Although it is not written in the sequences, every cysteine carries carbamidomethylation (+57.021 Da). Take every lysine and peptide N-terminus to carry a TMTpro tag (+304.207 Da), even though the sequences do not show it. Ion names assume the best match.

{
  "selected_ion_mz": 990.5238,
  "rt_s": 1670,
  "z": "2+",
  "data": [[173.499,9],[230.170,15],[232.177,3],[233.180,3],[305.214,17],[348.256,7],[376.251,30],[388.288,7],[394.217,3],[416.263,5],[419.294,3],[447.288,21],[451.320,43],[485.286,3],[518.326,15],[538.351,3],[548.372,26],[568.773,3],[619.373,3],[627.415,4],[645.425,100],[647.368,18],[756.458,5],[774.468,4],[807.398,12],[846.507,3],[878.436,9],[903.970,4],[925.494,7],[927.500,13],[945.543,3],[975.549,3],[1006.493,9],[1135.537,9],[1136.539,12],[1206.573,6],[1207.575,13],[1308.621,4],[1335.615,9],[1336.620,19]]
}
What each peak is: 305.214 = intact tag, 348.256 = a1, 376.251 = b1, 419.294 = a2, 447.288 = b2, 451.320 = y1, 518.326 = b3, 548.372 = y2, 619.373 = a4, 627.415 = y3-H2O, 645.425 = y3, 647.368 = b4, 756.458 = y4-H2O, 774.468 = y4, 807.398 = b5, 878.436 = b6, 1006.493 = b7, 1135.537 = b8, 1136.539 = b8 13C, 1206.573 = b9, 1335.615 = b10
Possible peptides:
  AAAECAQEAEPPK (99%)
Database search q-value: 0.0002; Protein: Protein unc-13 homolog A (Unc13a, Q62768); Protein positions: 425-437; Taxon: Rattus norvegicus; Order taken from the database: none

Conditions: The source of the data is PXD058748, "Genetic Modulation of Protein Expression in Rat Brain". Origin (species): Rattus norvegicus. Experimental condition: material: whole brain. Protein digestion was performed with trypsin. Fragment spectra were generated by HCD and measured on Orbitrap Fusion.